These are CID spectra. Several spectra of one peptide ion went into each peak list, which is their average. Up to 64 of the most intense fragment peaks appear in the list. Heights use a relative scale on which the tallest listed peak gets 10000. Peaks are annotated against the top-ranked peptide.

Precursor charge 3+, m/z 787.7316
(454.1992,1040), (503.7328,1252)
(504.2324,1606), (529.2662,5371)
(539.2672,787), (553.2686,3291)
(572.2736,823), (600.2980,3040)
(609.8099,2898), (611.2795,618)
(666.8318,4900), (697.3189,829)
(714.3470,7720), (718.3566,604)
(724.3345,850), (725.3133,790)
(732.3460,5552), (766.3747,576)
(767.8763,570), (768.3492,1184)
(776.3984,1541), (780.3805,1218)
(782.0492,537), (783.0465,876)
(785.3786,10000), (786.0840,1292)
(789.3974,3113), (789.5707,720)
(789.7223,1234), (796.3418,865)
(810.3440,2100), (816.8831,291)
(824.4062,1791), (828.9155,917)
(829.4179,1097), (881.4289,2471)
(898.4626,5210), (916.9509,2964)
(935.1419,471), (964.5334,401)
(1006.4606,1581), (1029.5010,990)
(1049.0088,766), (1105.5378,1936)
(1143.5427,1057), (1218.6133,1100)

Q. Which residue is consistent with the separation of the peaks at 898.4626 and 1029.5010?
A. The step is 131.0384; methionine (M) has residue mass 131.0405 and matches it.

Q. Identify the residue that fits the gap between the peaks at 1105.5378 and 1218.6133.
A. It works out to 113.0755, which fits leucine or isoleucine (L/I) (residue mass 113.0841).

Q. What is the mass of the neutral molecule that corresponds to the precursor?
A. Neutral mass = 3 × (m/z − 1.00728) = 2360.173 Da.

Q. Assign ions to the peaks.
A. 454.1992 = b9++, 503.7328 = b10++, 529.2662 = y5, 553.2686 = b11++, 572.2736 = y11++, 600.2980 = y6, 609.8099 = b12++, 666.8318 = b13++, 697.3189 = y7-NH3, 714.3470 = y7, 732.3460 = b14++, 768.3492 = y8-NH3, 776.3984 = y15++, 780.3805 = b15-NH3++, 782.0492 = prec-NH3+++, 785.3786 = y8, 810.3440 = b8, 824.4062 = b16++, 881.4289 = b17++, 898.4626 = y9, 916.9509 = b18++, 1006.4606 = b10, 1029.5010 = y10, 1105.5378 = b11, 1143.5427 = y11, 1218.6133 = b12

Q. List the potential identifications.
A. GVDHLC[Carbamidomethyl]GAPVVLNMLANAPDAAR (very high)

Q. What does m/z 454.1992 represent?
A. The signal at m/z 454.1992 is annotated b9++: the first 9 residues (GVDHLCGAP), charge 2+.